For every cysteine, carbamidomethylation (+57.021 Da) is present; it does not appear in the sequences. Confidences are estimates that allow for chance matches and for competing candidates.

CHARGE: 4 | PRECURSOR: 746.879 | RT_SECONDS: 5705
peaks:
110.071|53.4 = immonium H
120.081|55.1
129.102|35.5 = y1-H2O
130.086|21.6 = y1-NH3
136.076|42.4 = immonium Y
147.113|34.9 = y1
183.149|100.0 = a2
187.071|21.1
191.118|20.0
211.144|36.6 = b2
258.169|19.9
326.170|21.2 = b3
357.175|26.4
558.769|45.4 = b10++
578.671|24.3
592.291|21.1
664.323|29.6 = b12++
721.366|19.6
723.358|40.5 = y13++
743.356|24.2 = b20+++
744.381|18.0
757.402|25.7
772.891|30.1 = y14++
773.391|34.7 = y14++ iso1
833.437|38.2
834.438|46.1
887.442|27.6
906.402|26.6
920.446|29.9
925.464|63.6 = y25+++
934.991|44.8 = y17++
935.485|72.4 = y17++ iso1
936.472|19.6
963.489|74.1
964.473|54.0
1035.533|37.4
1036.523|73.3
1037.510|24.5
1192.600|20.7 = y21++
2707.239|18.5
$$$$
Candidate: PLDSTSRIMDPNIVGSEHYDVARGVQK [90%]
Modifications: none | Molecular formula: C127H206N38O43S | Calculated mass: 2983.4822 Da | Protein match: ATP synthase F(1) complex subunit beta, mitochondrial (ATP5F1B, P06576) | Organism: Homo sapiens | Measured neutral mass: 2983.487 Da | Order taken from the database: P1-L2, S4-S6, R7-D10, P11-N12, G15-D20, V21-Q26

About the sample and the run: The sample was prepared from Homo sapiens. Conditions of this sample: method: Q Exactive, LC-MS/MS. Peptide fragmentation: HCD.